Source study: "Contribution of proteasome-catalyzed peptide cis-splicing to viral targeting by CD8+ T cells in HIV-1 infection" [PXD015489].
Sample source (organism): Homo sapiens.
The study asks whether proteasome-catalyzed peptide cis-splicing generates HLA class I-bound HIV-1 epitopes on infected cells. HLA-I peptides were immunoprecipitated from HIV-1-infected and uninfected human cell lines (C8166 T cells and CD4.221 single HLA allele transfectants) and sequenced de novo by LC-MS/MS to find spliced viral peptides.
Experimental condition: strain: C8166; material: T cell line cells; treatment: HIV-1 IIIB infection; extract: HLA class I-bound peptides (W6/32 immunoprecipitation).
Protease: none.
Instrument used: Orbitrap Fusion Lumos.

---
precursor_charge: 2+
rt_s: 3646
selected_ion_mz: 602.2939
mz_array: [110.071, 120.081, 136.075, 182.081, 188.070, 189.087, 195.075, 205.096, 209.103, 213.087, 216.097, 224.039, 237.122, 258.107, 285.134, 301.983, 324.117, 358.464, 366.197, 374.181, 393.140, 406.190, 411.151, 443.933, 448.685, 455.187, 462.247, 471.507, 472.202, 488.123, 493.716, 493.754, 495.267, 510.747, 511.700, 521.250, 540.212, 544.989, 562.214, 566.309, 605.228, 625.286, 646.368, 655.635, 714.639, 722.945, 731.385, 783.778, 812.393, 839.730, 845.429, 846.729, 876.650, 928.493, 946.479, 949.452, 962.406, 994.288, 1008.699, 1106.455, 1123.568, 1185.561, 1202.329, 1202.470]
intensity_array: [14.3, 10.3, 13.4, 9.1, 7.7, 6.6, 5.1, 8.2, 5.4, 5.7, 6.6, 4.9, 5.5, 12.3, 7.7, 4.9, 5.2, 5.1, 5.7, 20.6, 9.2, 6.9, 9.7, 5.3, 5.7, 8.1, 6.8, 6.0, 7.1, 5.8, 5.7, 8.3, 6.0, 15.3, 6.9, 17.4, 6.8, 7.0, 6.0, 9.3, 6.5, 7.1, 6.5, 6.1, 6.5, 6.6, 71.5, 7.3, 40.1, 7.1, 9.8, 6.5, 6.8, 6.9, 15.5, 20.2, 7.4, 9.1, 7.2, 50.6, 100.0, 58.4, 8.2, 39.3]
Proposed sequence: QETNPLFHAF (very strong, 99%)
Precursor mass error: +1.0 ppm
Bond coverage: 6 of 9
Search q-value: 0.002
Ion assignments: 110.071 = imm. H, 120.081 = imm. F, 237.122 = y2, 258.107 = b2, 366.197 = y6^2+, 374.181 = y3, 455.187 = b4-H2O, 495.267 = internal PLFH, 510.747 = b9-H2O^2+, 521.250 = y4, 566.309 = internal PLFHA, 731.385 = y6, 812.393 = b7-H2O, 845.429 = y7, 946.479 = y8, 949.452 = b8-H2O